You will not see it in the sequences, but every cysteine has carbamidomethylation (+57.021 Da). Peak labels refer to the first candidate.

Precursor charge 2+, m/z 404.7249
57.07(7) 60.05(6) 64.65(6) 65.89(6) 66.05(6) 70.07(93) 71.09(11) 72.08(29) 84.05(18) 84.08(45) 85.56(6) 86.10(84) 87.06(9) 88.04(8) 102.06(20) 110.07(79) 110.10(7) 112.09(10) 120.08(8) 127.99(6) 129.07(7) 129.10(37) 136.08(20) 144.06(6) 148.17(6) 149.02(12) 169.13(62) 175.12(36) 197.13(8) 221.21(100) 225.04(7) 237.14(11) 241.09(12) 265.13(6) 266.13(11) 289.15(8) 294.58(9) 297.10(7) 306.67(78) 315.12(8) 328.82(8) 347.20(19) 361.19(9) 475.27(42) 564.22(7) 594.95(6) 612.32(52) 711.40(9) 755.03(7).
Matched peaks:
y1 175.12
y3 347.20
y4 475.27
y5 612.32
y5++ 306.67
y6 711.40
b2 197.13
a2 169.13
int VH 237.14
int HQ 266.13
Imm-P 70.07
Imm-V 72.08
Imm-Q-NH3 84.05
Imm-H 110.07
Imm-R-NH3 112.09
Potential peptides:
1. PVHQATR	almost certain, 98%
Modified residues: none
Molecular formula: C34H57N13O10
Precursor error: +0.1 ppm
Matched intensity: 52%
Cleavages seen: 5 of 6
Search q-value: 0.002
Observed mass: 807.435 Da
Specificity: one end was not made by the enzyme
Order not fixed by the main ion series: A5-T6

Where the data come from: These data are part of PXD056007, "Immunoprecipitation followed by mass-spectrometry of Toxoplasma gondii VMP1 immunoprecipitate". The sample was sourced from Toxoplasma gondii RH. Experimental condition: strain: RH TIR1; material: tachyzoites grown in human foreskin fibroblasts; genotype: VMP1 auxin-inducible degron, HA-tagged; treatment: no auxin (IAA); time: 48 h post-infection; extract: anti-HA immunoprecipitate. Digestion: trypsin. MS2 spectra: HCD, acquired on Q Exactive HF.